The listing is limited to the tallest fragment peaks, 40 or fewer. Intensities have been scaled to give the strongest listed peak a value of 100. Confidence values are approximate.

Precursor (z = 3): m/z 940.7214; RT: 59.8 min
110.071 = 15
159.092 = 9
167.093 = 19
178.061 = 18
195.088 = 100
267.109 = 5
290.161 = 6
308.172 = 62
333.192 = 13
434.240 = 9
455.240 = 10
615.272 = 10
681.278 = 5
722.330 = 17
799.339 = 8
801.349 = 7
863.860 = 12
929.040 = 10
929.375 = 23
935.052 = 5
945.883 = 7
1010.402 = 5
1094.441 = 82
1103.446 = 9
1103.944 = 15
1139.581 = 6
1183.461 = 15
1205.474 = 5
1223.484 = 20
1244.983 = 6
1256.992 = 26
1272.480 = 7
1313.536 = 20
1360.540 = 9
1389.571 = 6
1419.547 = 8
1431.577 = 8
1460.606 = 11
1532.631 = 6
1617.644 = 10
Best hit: GHLFC[+57.0215]WEC[+57.0215]LGEAHEPC[+57.0215]DC[+57.0215]QTWK
Estimated probability: 99%
Error: +2.6 ppm
Explained intensity: 86%
Backbone bonds with an ion: 14 of 21
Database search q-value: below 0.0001
Residues whose order the peaks leave open: G1-H2, C8-L9, G10-E11, P15-D17, C18-Q19, W21-K22
Ions assigned: y2 +WK = 333.192, y3 +T = 434.240, y5 +C[+57.0215]Q = 722.330, y8 +PC[+57.0215]D = 1094.441, y9 +E = 1223.484, y10 +H = 1360.540, y11 +A = 1431.577, y13 +GE = 1617.644, y15(2+) +C[+57.0215]L = 945.883, y16(2+) +E = 1010.402, y17(2+) +W = 1103.446, y18(2+) +C[+57.0215] = 1183.461, y19(2+) +F = 1256.992, y20(2+) +L = 1313.536, b2 +GH = 195.088, b3 +L = 308.172, b4 +F = 455.240, b5 +C[+57.0215] = 615.272, b6 +W = 801.349, b11 = 1389.571, b12 +A = 1460.606, b13(2+) +H = 799.339, b14(2+) +E = 863.860, y9-H2O = 1205.474, b3-H2O = 290.161, a2 = 167.093, precursor-NH3(3+) = 935.052, internal HE = 267.109, imm H = 110.071, imm W = 159.092, y17(2+) 13C = 1103.944

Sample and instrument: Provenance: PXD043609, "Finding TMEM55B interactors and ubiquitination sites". Material from Homo sapiens was analysed. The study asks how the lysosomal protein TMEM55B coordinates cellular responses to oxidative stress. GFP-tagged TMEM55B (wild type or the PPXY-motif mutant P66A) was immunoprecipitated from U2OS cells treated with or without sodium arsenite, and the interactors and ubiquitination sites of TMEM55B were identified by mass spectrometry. Recorded for this sample: strain: U2OS; material: cells; genotype: overexpression of TMEM55B-GFP; extract: GFP immunoprecipitation, gel bands. The proteins were cleaved with trypsin. Mass spectrometer: Orbitrap Fusion Lumos. Fragmentation method: HCD.